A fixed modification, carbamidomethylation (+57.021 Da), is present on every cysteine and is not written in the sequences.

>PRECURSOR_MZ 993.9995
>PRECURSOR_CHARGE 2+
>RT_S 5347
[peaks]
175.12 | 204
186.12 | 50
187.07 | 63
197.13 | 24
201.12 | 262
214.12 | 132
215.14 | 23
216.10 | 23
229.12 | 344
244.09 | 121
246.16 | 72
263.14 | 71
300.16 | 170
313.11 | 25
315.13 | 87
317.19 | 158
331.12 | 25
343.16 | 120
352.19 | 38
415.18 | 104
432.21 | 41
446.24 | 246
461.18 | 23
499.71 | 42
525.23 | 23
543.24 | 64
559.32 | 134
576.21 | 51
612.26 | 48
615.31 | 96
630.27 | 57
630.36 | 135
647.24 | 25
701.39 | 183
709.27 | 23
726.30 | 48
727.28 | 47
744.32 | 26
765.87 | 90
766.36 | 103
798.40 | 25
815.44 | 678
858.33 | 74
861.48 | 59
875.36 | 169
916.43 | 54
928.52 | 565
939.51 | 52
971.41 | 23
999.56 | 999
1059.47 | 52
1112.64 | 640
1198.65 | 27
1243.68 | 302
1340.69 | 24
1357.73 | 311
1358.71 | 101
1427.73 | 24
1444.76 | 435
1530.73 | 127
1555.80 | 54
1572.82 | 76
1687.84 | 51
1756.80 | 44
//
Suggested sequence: DLADQSNMLAINAAIEAAR (prob. 99%)
Elemental formula: C82H139N25O30S; Error: +0.2 ppm; Explained intensity: 84%; Backbone bonds with an ion: 17 of 18; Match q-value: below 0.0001; Protein: Methyl-accepting chemotaxis protein (MCP) signaling domain (MXAN_3453, Q1D6S3); Position in protein: 562-580; Precursor neutral mass: 1985.984 Da; Order not shown by the fragments: D1-L2
What each peak is: 999.56 y(10), 815.44 y(8), 1112.64 y(11), 928.52 y(9), 1444.76 y(14), 229.12 b(2), 1357.73 y(13), 1243.68 y(12), 201.12 a(2), 446.24 y(4), 175.12 y(1), 701.39 y(7), 300.16 b(3), 875.36 b(8), 317.19 y(3), 630.36 y(6), 559.32 y(5), 244.09 internal-DQ, 415.18 b(4), 315.13 internal-ADQ, 1572.82 y(15), 858.33 b(8)-NH3, 246.16 y(2), 543.24 b(5), 187.07 internal-AD, 630.27 b(6), 1555.80 y(15)-NH3, 1059.47 b(10), 1687.84 y(16), 612.26 b(6)-H2O, 726.30 b(7)-H2O, 727.28 b(7)-NH3, 744.32 b(7), 313.11 internal-DQS-H2O, 331.12 internal-DQS, 1427.73 y(14)-NH3, 1340.69 y(13)-NH3, 971.41 b(9)-NH3, 461.18 internal-QSNM, 525.23 b(5)-H2O, 216.10 internal-QS

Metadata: The sample comes from Myxococcus xanthus DK 1622. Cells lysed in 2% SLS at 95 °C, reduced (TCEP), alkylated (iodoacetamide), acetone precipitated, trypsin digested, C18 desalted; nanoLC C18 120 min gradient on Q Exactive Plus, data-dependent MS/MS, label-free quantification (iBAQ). Conditions of this sample: strain: DK1622 derivative. Protein cleavage by trypsin.